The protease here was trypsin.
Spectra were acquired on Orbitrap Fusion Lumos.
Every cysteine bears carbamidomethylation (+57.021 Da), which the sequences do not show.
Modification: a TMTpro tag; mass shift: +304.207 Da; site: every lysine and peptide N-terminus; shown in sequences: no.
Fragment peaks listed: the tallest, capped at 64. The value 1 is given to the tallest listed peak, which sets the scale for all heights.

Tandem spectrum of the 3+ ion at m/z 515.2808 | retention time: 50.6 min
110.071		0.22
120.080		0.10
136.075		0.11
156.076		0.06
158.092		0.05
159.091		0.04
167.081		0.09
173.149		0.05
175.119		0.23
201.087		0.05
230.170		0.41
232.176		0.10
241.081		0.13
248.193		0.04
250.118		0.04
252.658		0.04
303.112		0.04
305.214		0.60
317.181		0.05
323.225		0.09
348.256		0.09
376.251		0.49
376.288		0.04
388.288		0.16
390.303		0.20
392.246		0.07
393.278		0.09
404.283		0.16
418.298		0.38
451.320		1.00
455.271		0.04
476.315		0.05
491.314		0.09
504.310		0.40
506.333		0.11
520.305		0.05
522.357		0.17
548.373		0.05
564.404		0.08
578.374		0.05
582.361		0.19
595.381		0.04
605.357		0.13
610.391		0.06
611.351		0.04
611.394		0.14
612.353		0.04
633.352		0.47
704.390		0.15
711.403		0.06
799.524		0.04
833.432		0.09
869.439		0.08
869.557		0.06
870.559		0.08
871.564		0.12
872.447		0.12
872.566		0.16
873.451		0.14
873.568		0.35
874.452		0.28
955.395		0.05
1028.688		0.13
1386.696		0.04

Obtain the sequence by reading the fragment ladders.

Precursor m/z = 515.2808, charge = 3+, neutral mass = 1542.821 Da.

Beginning at water plus a proton (19.018), read the y ions from the C-terminus:
y1 451.320: +432.302 = K(+304.21)
y2 582.361: +131.041 = M
y3 711.403: +129.042 = E
Last y -> MH+ (whole peptide): 832.42 = a gap of unknown composition

b series from the N-terminal end, starting value H+ (1.007):
b1 376.251: +375.244 = A with the terminal +304.21
b2 504.310: +128.059 = Q
b3 633.352: +129.042 = E
b4 704.390: +71.038 = A
b5 833.432: +129.042 = E
Beyond the last b ion, up to the whole peptide (MH+, less water): 692.39 = a gap of unknown composition

This spectrum was matched to AQEAEEMK, which has a computed mass of 1542.821 Da.

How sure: 0.99
Annotated peaks: 305.214 -> whole tag; 348.256 -> a1; 376.251 -> b1; 451.320 -> y1; 476.315 -> a2; 504.310 -> b2; 582.361 -> y2; 605.357 -> a3; 633.352 -> b3; 704.390 -> b4; 711.403 -> y3; 833.432 -> b5